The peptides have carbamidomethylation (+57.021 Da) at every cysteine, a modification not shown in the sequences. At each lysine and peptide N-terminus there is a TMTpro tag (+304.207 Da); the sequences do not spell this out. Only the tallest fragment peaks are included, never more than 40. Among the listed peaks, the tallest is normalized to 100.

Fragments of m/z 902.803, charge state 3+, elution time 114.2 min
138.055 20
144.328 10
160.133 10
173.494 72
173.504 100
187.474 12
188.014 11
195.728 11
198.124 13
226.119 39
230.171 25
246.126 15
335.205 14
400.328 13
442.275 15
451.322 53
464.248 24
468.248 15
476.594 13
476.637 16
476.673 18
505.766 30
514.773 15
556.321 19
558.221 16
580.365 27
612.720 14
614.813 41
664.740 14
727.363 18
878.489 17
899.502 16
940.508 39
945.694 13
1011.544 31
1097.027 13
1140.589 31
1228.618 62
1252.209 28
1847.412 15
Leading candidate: HGGLEETAEPQLEASCLEK, 99%
Modified residues: only the fixed ones
Chemical formula: C103[13C]14H190N26[15N]4O40S
Matched intensity: 50%
Bond coverage: 12 of 18
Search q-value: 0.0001
Protein match: Nucleolar pre-ribosomal-associated protein 1 (Urb1, Q571H0)
Position in protein: 2035-2053
Protein's organism: Mus musculus
Precursor neutral mass: 2705.387 Da
Order not shown by the fragments: A8-E9, P10-Q11, S15-L17
Peak labels:
m/z 451.32: y1
m/z 580.37: y2
m/z 940.51: y5
m/z 1011.54: y6
m/z 1140.59: y7
m/z 442.28: b1
m/z 556.32: b3
m/z 335.21: b4^2+
m/z 464.25: b6^2+
m/z 514.77: b7^2+
m/z 1228.62: b9
m/z 614.81: b9^2+
m/z 727.36: b11^2+
m/z 505.77: b7-H2O^2+
m/z 198.12: int PQ-CO
m/z 226.12: int PQ
m/z 468.25: int EPQL

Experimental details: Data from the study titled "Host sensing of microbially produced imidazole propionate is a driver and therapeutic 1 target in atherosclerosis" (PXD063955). Origin (species): Mus musculus. Protein cleavage by trypsin. Setup: Orbitrap Fusion, HCD.